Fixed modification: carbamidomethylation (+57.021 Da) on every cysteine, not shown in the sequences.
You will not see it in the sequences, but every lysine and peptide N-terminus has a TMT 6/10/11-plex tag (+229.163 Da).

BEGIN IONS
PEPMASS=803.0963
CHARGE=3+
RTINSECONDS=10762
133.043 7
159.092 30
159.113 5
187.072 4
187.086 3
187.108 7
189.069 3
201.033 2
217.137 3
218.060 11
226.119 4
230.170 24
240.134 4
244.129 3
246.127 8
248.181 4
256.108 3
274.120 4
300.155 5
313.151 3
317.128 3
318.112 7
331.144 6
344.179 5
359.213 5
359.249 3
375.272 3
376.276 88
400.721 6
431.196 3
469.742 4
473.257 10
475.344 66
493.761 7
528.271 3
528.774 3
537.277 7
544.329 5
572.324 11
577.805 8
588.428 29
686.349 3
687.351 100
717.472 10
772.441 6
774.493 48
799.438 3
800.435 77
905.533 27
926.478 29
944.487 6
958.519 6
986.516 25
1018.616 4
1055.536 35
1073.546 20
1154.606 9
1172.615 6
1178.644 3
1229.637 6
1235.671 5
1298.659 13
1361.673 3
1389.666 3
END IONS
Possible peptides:
1) ENVDIWSVGCIMGELVK, probability 99%
PTMs: only the fixed ones; Elemental formula: C101[13C]8H177N23[15N]2O31S2; Precursor error: -0.9 ppm; Explained intensity: 85%; Bonds covered: 16 of 16; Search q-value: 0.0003; Protein match: Mitogen-activated protein kinase 9 (MAPK9, P45984); Position in protein: 204-220; Protein's organism: Homo sapiens; Measured neutral mass: 2406.267 Da; Order not shown by the fragments: none
Assigned peaks: 133.043: immonium C(cam), 159.092: immonium W, 159.113: SV-CO internal, 187.072: GE internal, 187.108: SV internal, 189.069: MG internal, 218.060: GC internal, 226.119: SVG-H2O internal, 230.170: whole tag, 244.129: SVG internal, 256.108: WS-H2O internal, 274.120: WS internal, 300.155: GEL internal, 317.128: VGC internal, 318.112: MGE internal, 331.144: GCI internal, 359.213: b1, 359.249: y1-NH3, 376.276: y1, 431.196: IMGE internal, 473.257: b2, 475.344: y2, 544.329: a3, 572.324: b3, 588.428: y3, 687.351: b4, 717.472: y4, 772.441: a5, 774.493: y5, 800.435: b5, 905.533: y6, 958.519: a6, 986.516: b6, 1018.616: y7, 1055.536: b7-H2O, 1073.546: b7, 1154.606: b8-H2O, 1172.615: b8, 1178.644: y8, 1229.637: b9, 1235.671: y9, 1361.673: a10, 1389.666: b10

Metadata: The biological material was derived from Homo sapiens. Recorded for this sample: material: lung tissue; clinical group: never-smoker lung adenocarcinoma without EGFR or ALK alteration; extract: tryptic peptides, high-pH reversed-phase fraction, global proteome; fraction: 5. Cleaved with trypsin. Acquisition: HCD on Q Exactive.